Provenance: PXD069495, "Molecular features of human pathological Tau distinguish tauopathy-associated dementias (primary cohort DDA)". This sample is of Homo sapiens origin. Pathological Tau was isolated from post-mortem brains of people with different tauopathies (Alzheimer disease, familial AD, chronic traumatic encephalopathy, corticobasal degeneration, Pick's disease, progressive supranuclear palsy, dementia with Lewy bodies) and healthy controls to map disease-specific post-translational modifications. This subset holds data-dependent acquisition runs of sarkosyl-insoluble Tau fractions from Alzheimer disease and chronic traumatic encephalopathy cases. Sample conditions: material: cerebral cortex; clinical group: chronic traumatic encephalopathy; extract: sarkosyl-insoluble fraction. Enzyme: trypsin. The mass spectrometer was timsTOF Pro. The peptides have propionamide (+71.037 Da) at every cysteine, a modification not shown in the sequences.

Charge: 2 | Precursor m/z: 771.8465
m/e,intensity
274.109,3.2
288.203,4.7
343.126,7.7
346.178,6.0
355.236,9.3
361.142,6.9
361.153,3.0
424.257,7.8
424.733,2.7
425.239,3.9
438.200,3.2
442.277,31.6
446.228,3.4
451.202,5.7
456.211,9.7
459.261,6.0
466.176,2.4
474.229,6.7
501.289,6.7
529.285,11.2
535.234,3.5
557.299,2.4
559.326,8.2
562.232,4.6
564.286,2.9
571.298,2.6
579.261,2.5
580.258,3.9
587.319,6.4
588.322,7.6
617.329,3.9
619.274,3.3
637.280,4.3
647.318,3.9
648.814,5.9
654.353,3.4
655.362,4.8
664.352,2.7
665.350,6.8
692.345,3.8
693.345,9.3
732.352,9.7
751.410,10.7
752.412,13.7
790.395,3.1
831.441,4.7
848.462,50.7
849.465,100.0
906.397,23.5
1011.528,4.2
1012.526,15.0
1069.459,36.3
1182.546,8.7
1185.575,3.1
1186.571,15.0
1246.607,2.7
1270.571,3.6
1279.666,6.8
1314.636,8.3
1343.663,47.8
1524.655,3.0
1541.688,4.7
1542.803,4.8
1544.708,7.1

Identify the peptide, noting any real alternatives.
SDASLYCDDVDIR
How sure: 99%
Could also be: none close

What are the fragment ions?
288.203 -> y2+; 617.329 -> y5+; 732.352 -> y6+; 906.397 -> y7+; 1069.459 -> y8+; 535.234 -> y8++; 1182.546 -> y9+; 637.280 -> b6+; 343.126 -> b4-H2O+; 456.211 -> b5-H2O+; 619.274 -> b6-H2O+

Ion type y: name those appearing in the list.
y2, y5, y6, y7, y8 and y9.